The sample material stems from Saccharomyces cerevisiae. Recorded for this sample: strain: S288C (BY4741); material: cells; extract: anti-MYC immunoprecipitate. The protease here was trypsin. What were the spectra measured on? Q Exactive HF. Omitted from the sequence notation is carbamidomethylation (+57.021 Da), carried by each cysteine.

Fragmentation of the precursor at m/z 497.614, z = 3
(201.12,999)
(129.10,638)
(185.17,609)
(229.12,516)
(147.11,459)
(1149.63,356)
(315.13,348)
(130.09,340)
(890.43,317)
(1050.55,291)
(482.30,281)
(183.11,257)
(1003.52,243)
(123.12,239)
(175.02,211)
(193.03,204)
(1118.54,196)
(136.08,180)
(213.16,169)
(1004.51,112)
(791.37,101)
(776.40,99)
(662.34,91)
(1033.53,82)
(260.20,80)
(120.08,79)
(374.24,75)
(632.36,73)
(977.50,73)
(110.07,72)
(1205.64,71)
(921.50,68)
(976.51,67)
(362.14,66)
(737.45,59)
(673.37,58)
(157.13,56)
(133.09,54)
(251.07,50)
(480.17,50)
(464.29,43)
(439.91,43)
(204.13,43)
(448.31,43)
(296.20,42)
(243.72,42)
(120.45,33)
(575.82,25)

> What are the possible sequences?
IDIVEDRYINLK [almost certain]

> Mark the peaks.
y(1)-H2O 129.10
y(1)-NH3 130.09
imm(Y) 136.08
y(1) 147.11
internal IV-CO 185.17
a(2) 201.12
internal IV 213.16
b(2) 229.12
y(2) 260.20
y(3) 374.24
a(8) 976.51
b(8) 1004.51
y(8)-NH3 1033.53
y(8) 1050.55
y(9) 1149.63

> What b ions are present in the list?
b2 and b8.